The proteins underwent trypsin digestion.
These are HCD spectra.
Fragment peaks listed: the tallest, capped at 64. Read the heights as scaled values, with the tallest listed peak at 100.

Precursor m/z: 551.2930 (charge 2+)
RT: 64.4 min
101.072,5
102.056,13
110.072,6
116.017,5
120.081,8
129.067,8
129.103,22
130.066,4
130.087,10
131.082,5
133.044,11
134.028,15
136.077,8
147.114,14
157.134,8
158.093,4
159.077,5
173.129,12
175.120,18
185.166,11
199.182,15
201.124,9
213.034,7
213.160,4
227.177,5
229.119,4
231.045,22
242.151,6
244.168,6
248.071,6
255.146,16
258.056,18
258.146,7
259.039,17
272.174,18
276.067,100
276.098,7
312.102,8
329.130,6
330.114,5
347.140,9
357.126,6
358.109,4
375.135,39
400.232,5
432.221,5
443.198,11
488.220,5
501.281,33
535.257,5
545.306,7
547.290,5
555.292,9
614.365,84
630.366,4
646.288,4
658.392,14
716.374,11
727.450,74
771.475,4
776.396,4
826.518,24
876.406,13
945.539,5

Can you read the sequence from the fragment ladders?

The precursor ion (m/z 551.2930, charge 2+) has a neutral mass of 1100.571 Da.

y series, C-terminal residue first, counted from water plus a proton (19.018):
y1 175.120: +156.102 = R
y2 272.174: +97.054 = P
y3 400.232: +128.058 = Q
y4 501.281: +101.049 = T
y5 614.365: +113.084 = L/I
y6 727.450: +113.085 = L/I
y7 826.518: +99.068 = V
Beyond the last y ion, up to the whole peptide (MH+): 275.06 = a gap that may be C(+57.02) + D (this step gives no order)

Starting from a proton (1.007), the b series reads from the N-terminus:
b2 276.067: +275.060 = a gap that may be C(+57.02) + D (this step gives no order)
b3 375.135: +99.068 = V
b4 488.220: +113.085 = L/I

From these steps alone: [275.060]VLLTQPR. Each L may be isoleucine.

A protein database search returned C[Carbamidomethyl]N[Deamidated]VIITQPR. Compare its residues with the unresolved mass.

C[Carbamidomethyl]N[Deamidated] weighs 275.058, for the gap of 275.060.
Total: 1100.565 Da calculated, 1100.571 Da from the precursor.

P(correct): 99%
Assignments:
* 101.072 = Q immonium
* 133.044 = a1
* 158.093 = y1-NH3
* 175.120 = y1
* 185.166 = VI-CO internal
* 199.182 = II-CO internal
* 213.160 = VI internal
* 227.177 = II internal
* 248.071 = a2
* 255.146 = y2-NH3
* 258.056 = b2-H2O
* 259.039 = b2-NH3
* 272.174 = y2
* 276.067 = b2
* 347.140 = a3
* 357.126 = b3-H2O
* 358.109 = b3-NH3
* 375.135 = b3
* 400.232 = y3
* 488.220 = b4
* 501.281 = y4
* 614.365 = y5
* 727.450 = y6
* 826.518 = y7